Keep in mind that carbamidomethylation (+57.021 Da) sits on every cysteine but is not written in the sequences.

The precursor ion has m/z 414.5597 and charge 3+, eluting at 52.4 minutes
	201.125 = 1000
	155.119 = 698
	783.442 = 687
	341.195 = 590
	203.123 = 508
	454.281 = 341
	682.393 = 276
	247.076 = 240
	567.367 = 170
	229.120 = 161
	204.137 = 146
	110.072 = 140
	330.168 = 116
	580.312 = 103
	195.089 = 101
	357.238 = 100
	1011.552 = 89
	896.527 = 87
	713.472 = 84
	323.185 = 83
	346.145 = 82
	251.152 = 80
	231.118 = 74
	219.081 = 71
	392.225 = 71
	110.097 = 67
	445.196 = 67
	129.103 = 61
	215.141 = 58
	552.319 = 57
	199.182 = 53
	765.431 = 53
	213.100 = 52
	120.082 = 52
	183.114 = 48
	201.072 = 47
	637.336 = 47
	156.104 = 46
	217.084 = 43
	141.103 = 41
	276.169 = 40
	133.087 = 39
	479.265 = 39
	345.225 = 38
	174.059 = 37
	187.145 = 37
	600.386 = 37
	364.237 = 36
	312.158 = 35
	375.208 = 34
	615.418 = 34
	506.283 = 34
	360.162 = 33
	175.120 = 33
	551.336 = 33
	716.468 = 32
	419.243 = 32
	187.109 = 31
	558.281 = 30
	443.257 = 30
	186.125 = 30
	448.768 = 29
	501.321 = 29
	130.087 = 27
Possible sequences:
1. VMDITDIIHGK	99%
PTMs: none
Calculated monoisotopic mass: 1240.6486 Da
Error: +7.0 ppm
Share of listed intensity explained: 75%
Protein match: Dedicator of cytokinesis protein 5 (DOCK5, Q9H7D0)
Taxon: Homo sapiens
Neutral mass: 1240.657 Da
What each peak is: 204.137 [y2], 341.195 [y3], 454.281 [y4], 567.367 [y5], 682.393 [y6], 783.442 [y7], 392.225 [y7++], 896.527 [y8], 448.768 [y8++], 1011.552 [y9], 506.283 [y9++], 231.118 [b2], 346.145 [b3], 129.103 [y1-H2O], 130.087 [y1-NH3], 186.125 [y2-H2O], 187.109 [y2-NH3], 323.185 [y3-H2O], 765.431 [y7-H2O], 203.123 [a2], 187.145 [internal IT-CO], 195.089 [internal HG], 201.125 [internal DI-CO], 215.141 [internal IT], 217.084 [internal TD], 219.081 [internal MD-CO], 229.120 [internal DI], 247.076 [internal MD], 251.152 [internal IH], 312.158 [internal DIT-H2O], 330.168 [internal DIT], 360.162 [internal MDI], 364.237 [internal IIH], 443.257 [internal ITDI], 445.196 [internal DITD], 479.265 [internal DIIH], 110.072 [immonium H]

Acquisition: The sample originates from Homo sapiens. Tandem mass spectra were obtained by HCD.